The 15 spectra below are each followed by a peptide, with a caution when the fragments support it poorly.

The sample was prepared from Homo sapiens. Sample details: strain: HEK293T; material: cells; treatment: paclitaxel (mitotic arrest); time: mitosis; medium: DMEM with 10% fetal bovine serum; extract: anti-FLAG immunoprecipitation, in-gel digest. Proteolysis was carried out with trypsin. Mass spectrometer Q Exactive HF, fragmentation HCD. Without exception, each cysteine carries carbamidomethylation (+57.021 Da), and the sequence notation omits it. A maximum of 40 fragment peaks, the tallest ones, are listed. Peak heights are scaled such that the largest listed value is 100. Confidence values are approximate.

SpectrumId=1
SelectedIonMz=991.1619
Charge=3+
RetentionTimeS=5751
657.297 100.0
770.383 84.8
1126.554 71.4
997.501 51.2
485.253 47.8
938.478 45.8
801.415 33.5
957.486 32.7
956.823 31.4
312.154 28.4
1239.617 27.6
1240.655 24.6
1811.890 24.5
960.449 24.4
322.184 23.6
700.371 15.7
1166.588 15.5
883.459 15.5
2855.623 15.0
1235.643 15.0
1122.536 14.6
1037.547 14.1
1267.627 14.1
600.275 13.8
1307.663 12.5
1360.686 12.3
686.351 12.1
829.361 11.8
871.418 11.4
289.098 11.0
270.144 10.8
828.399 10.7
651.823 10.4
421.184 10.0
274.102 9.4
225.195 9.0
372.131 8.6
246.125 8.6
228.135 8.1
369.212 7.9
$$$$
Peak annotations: y2+ at 322.184 | y3+ at 485.253 | y4+ at 600.275 | y5+ at 657.297 | y6+ at 770.383 | y7+ at 883.459 | y8+ at 997.501 | y9+ at 1126.554 | y10+ at 1239.617 | y15+ at 1811.890 | b3+ at 274.102 | b9+ at 960.449 | b8-H2O+ at 829.361 | NL internal at 228.135 | CQ internal at 289.098 | PVD internal at 312.154 | PVDFNL internal at 686.351
Likeliest peptide: SDAACQTLLSLPVDFNLENILGDYFR
Probability correct: 0.90

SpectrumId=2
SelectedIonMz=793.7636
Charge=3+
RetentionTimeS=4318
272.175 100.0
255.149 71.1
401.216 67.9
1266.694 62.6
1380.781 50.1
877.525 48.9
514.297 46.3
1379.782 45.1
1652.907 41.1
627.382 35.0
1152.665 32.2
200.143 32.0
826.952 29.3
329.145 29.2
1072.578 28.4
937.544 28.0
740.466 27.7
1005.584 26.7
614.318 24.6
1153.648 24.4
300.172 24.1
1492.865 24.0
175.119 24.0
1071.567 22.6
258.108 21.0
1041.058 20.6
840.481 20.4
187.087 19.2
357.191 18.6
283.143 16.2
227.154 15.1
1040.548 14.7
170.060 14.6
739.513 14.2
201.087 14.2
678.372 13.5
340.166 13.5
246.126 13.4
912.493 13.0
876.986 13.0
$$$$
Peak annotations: y1+ at 175.119 | y3+ at 401.216 | y4+ at 514.297 | y5+ at 627.382 | y6+ at 740.466 | y7+ at 877.525 | y8+ at 1005.584 | y10+ at 1266.694 | y11+ at 1379.782 | y12+ at 1492.865 | y13+ at 1652.907 | y13++ at 826.952 | y18++ at 1040.548 | b2+ at 300.172 | b3+ at 357.191 | a2+ at 272.175 | AE internal at 201.087 | GAE internal at 258.108 | GAEA internal at 329.145 | y18++ iso1 at 1041.058 | y11+ iso1 at 1380.781
Likeliest peptide: WLGAEAVCIINFQHLILPER
Probability correct: 0.99

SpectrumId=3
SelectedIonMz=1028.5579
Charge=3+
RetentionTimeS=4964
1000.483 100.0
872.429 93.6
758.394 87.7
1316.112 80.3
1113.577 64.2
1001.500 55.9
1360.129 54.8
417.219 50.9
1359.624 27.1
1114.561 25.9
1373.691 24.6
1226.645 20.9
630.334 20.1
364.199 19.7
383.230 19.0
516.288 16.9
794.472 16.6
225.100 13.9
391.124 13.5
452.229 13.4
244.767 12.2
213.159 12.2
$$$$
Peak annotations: y3+ at 417.219 | y4+ at 516.288 | y5+ at 630.334 | y7+ at 758.394 | y8+ at 872.429 | y9+ at 1000.483 | y10+ at 1113.577 | y11+ at 1226.645 | b4+ at 383.230 | b8+ at 794.472 | VL internal at 213.159
Likeliest peptide: ATPLIQAVLGGSLVTCEFLLQNGANVNQR
Probability correct: 0.90

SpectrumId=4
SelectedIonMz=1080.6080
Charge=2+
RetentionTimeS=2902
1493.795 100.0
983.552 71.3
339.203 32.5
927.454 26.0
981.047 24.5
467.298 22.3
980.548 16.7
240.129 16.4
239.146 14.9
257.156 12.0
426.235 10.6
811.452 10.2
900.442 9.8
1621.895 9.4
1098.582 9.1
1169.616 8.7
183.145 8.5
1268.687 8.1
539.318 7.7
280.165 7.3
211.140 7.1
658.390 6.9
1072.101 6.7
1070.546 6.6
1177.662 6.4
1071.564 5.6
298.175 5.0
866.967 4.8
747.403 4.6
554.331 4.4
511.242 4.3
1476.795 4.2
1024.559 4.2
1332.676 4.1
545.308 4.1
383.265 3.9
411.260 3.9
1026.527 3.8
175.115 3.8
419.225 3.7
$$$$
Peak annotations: y4+ at 545.308 | y5+ at 658.390 | y8+ at 983.552 | y9+ at 1098.582 | y11+ at 1268.687 | y13+ at 1493.795 | y13++ at 747.403 | y14+ at 1621.895 | y14++ at 811.452 | y17++ at 980.548 | b3+ at 298.175 | b4+ at 411.260 | b5+ at 539.318 | b11+ at 1177.662 | y15-NH3++ at 866.967 | b3-H2O+ at 280.165 | a4+ at 383.265 | p-NH3++ at 1072.101 | PIQ internal at 339.203 | SPIQ internal at 426.235 | PIQK internal at 467.298 | y17++ iso1 at 981.047
Likeliest peptide: ISPIQKPQGLDPVEILQER
Probability correct: 0.99

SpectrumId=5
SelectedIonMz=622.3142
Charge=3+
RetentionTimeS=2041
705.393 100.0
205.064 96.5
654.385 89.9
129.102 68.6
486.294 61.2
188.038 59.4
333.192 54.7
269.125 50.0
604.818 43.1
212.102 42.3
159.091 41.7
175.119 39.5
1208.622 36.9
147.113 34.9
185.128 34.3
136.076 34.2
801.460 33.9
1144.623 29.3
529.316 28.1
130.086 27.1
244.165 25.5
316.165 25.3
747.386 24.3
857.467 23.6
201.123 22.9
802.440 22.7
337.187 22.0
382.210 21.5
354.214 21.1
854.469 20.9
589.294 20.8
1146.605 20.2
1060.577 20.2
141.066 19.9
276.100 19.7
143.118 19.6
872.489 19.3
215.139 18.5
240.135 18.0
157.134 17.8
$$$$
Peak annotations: y1+ at 147.113 | y2+ at 333.192 | y4+ at 529.316 | y6+ at 747.386 | y10+ at 1208.622 | y10++ at 604.818 | b2+ at 205.064 | b3+ at 276.100 | y1-H2O+ at 129.102 | y1-NH3+ at 130.086 | y2-NH3+ at 316.165 | y10-CH4SO+ at 1144.623 | b2-CH4SO+ at 141.066 | b3-CH4SO+ at 212.102 | PNG internal at 269.125 | PNGL internal at 382.210 | imm W at 159.091
Likeliest peptide: GM[Oxidation]APNGLPNHIM[Oxidation]APVWK
Probability correct: 0.90

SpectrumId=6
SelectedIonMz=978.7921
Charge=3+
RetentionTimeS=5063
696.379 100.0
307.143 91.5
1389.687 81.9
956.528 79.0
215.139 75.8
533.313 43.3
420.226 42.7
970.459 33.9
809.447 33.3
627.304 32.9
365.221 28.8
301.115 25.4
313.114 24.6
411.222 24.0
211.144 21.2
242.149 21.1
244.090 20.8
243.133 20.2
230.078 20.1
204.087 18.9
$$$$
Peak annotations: y2+ at 307.143 | y3+ at 420.226 | y4+ at 533.313 | y5+ at 696.379 | y6+ at 809.447 | y7+ at 956.528 | y11+ at 1389.687 | b2+ at 243.133 | b4-H2O+ at 411.222 | a2+ at 215.139 | ND internal at 230.078 | LQ internal at 242.149 | DQ internal at 244.090
Likeliest peptide: EISVDEDDQCLLQNDGFFLYLLCK
Probability correct: 0.90

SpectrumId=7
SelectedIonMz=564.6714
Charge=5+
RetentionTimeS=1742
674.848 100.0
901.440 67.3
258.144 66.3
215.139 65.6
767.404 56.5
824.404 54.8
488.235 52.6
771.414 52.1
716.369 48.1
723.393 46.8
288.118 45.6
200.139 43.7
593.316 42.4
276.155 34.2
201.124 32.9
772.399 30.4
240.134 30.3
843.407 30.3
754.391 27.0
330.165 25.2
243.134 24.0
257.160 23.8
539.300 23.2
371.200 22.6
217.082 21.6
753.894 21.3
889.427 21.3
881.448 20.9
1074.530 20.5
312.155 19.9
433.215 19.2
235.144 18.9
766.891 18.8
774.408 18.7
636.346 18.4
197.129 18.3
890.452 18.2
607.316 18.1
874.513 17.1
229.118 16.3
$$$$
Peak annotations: y2+ at 276.155 | y4+ at 488.235 | y7+ at 774.408 | y8+ at 889.427 | b2+ at 243.134 | b3+ at 330.165 | b17++ at 901.440 | y2-H2O+ at 258.144 | b3-H2O+ at 312.155 | a2+ at 215.139 | EGT internal at 288.118
Likeliest peptide: LESIASVFKDHAEEGTSEDGTKPDEK
Probability correct: 0.90

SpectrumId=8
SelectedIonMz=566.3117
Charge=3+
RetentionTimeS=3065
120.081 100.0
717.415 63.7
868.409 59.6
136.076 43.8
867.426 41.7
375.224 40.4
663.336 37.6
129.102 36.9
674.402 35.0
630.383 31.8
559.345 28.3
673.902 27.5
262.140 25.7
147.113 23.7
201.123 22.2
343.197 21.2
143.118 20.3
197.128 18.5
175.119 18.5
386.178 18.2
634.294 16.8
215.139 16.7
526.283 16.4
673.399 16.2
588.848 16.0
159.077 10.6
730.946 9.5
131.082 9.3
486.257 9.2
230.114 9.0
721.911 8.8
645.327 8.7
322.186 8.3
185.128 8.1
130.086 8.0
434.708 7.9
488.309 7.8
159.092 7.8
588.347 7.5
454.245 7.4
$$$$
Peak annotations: y1+ at 147.113 | y2+ at 262.140 | y3+ at 375.224 | y4+ at 488.309 | y5+ at 559.345 | y6+ at 630.383 | y7+ at 717.415 | b5+ at 663.336 | b7+ at 867.426 | y1-H2O+ at 129.102 | y1-NH3+ at 130.086 | b5-H2O+ at 645.327 | SA-CO internal at 131.082 | SA internal at 159.077 | AI internal at 185.128 | LS internal at 201.123 | SAA internal at 230.114 | LSAA internal at 343.197 | imm F at 120.081 | imm Y at 136.076
Likeliest peptide: KELEYFGLSAAILDK
Probability correct: 0.99

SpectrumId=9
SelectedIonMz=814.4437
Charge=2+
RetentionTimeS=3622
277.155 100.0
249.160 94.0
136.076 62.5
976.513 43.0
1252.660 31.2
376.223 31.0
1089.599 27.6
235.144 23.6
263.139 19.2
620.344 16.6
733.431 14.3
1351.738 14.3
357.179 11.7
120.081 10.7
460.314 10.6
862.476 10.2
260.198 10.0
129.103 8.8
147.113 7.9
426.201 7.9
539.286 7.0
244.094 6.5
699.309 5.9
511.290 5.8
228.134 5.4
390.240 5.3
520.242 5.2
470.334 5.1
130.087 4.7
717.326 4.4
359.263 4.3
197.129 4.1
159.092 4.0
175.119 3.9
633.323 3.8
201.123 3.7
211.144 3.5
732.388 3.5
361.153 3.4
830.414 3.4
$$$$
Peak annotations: y1+ at 147.113 | y2+ at 260.198 | y3+ at 359.263 | y4+ at 460.314 | y5+ at 620.344 | y6+ at 733.431 | y7+ at 862.476 | y8+ at 976.513 | y9+ at 1089.599 | y10+ at 1252.660 | y11+ at 1351.738 | b2+ at 277.155 | b3+ at 376.223 | b4+ at 539.286 | y1-H2O+ at 129.103 | y1-NH3+ at 130.087 | a2+ at 249.160 | a4+ at 511.290 | TV internal at 201.123 | IN internal at 228.134 | YV-CO internal at 235.144 | NE internal at 244.094 | YV internal at 263.139 | INE internal at 357.179 | CTV internal at 361.153 | YVY internal at 426.201 | YINE internal at 520.242 | imm Y at 136.076
Likeliest peptide: LYVYINELCTVLK
Probability correct: 0.99

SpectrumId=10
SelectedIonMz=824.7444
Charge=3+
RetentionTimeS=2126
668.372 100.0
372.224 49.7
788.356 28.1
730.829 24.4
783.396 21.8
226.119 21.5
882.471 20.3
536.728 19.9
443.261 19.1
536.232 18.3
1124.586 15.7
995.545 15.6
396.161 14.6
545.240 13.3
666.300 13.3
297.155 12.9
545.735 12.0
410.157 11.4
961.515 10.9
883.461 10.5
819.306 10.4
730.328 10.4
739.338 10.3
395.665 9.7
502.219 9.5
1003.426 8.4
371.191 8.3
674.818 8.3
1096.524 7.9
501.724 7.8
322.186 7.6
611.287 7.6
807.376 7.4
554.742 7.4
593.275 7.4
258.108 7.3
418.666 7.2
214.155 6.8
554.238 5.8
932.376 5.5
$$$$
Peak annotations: y3+ at 372.224 | y4+ at 443.261 | y6+ at 668.372 | y7+ at 783.396 | y8+ at 882.471 | y9+ at 995.545 | y10+ at 1124.586 | b6++ at 418.666 | b9++ at 554.238 | b11++ at 674.818 | b12++ at 739.338 | b6-NH3+ at 819.306 | b6-NH3++ at 410.157 | b7-NH3+ at 932.376 | b8-NH3+ at 1003.426 | b8-H2O++ at 501.724 | b8-NH3++ at 502.219 | b9-H2O++ at 545.240 | b9-NH3++ at 545.735 | b11-NH3++ at 666.300 | b12-H2O++ at 730.328 | b12-NH3++ at 730.829 | a2+ at 214.155 | PQ internal at 226.119 | QE internal at 258.108 | PQA internal at 297.155 | HLA internal at 322.186 | LQE internal at 371.191 | b9++ iso1 at 554.742
Likeliest peptide: QLHCCHLASLQELVDPQAPQK
Probability correct: 0.90

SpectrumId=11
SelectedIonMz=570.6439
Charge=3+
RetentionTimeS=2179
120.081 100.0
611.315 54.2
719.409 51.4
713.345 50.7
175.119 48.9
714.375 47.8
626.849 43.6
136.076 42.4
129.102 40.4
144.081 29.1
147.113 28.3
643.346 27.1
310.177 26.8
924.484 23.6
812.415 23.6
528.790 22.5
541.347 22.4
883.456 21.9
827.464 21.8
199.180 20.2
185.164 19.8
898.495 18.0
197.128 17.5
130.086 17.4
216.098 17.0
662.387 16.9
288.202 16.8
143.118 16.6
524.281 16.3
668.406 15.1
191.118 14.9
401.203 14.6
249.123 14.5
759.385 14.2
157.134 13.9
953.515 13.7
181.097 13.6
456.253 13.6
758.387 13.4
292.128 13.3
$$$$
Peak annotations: y1+ at 147.113 | y7+ at 812.415 | b8+ at 898.495 | y1-H2O+ at 129.102 | y1-NH3+ at 130.086 | imm F at 120.081
Likeliest peptide: KSPVGSWRSFFNLGK
Probability correct: 0.60

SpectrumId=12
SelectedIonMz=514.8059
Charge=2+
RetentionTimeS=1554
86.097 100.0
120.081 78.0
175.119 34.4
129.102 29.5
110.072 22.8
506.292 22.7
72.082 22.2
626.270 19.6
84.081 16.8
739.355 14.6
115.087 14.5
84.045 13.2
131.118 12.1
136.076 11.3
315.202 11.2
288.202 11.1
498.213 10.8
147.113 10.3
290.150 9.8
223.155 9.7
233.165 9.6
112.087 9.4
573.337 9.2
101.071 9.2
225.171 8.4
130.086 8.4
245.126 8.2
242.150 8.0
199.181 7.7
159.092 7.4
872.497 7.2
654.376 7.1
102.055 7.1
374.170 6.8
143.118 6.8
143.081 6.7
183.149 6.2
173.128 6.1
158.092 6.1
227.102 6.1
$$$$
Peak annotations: y1+ at 175.119 | y5+ at 573.337 | y7+ at 872.497 | b5+ at 654.376 | y1-NH3+ at 158.092 | y2-NH3+ at 245.126 | p-NH3++ at 506.292 | imm L/I at 86.097 | imm R-NH3 at 112.087 | imm W at 159.092
Likeliest peptide: RLWPTLSR
Probability correct: 0.99

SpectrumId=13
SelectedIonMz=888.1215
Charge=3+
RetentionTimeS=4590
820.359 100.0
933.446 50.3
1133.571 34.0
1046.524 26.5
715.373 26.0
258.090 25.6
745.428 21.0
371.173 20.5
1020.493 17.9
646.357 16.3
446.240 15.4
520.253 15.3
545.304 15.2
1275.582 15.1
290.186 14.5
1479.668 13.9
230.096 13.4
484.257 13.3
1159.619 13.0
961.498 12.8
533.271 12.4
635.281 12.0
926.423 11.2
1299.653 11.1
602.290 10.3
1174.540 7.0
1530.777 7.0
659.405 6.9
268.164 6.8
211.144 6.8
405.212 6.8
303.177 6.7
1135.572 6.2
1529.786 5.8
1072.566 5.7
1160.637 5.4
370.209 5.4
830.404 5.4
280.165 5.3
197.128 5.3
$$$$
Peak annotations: y4+ at 520.253 | y5+ at 635.281 | y7+ at 820.359 | y8+ at 933.446 | y9+ at 1046.524 | y10+ at 1159.619 | y13+ at 1529.786 | b3+ at 405.212 | b4+ at 533.271 | b5+ at 646.357 | b6+ at 745.428 | b8+ at 1020.493 | b9+ at 1133.571 | LP internal at 211.144 | PC-CO internal at 230.096 | PC internal at 258.090 | LQQ internal at 370.209 | CLP internal at 371.173 | LPCI internal at 484.257 | y13+ iso1 at 1530.777
Likeliest peptide: YLQQIVDCLPCILILGQDCNVK
Probability correct: 0.99

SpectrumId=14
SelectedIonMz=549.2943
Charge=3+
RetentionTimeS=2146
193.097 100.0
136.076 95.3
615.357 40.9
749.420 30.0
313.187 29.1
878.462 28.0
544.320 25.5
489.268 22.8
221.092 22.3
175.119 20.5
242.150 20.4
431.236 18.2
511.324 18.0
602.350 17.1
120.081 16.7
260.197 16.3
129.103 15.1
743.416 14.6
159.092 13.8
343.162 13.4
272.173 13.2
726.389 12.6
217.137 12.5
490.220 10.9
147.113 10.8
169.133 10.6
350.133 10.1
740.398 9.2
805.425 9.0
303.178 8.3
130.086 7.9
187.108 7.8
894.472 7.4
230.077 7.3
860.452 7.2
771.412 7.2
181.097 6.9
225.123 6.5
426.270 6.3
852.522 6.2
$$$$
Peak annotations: y1+ at 175.119 | y2+ at 303.178 | y3+ at 431.236 | y4+ at 544.320 | y5+ at 615.357 | y6+ at 743.416 | b2+ at 242.150 | b3+ at 313.187 | b4+ at 426.270 | b7+ at 740.398 | y6-NH3+ at 726.389 | b2-NH3+ at 225.123 | ADY internal at 350.133 | imm Y at 136.076
Likeliest peptide: LQALQADYQALQQR
Probability correct: 0.99

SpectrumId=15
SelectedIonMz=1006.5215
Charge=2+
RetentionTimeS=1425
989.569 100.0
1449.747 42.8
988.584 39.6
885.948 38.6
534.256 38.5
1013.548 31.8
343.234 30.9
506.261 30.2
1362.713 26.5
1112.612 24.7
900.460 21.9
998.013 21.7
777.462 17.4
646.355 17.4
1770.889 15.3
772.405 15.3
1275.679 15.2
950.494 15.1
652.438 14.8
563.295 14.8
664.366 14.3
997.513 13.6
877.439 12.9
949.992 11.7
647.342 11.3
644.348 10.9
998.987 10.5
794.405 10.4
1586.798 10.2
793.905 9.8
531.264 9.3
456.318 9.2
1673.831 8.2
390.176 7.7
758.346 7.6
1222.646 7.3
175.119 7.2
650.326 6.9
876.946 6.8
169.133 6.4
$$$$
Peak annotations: y1+ at 175.119 | y4+ at 531.264 | y5+ at 644.348 | y6+ at 772.405 | y7+ at 900.460 | y8+ at 1013.548 | y9+ at 1112.612 | y10+ at 1275.679 | y11+ at 1362.713 | y12+ at 1449.747 | y13+ at 1586.798 | y13++ at 793.905 | y14+ at 1673.831 | y15+ at 1770.889 | y15++ at 885.948 | y16++ at 949.992 | b5+ at 563.295 | b6+ at 650.326 | y15-H2O++ at 876.946 | y15-NH3++ at 877.439 | p-H2O++ at 997.513 | p-NH3++ at 998.013 | y13++ iso1 at 794.405 | y16++ iso1 at 950.494
Likeliest peptide: [Acetyl]-AKPSHSSYVLQQLNNQR
Probability correct: 0.99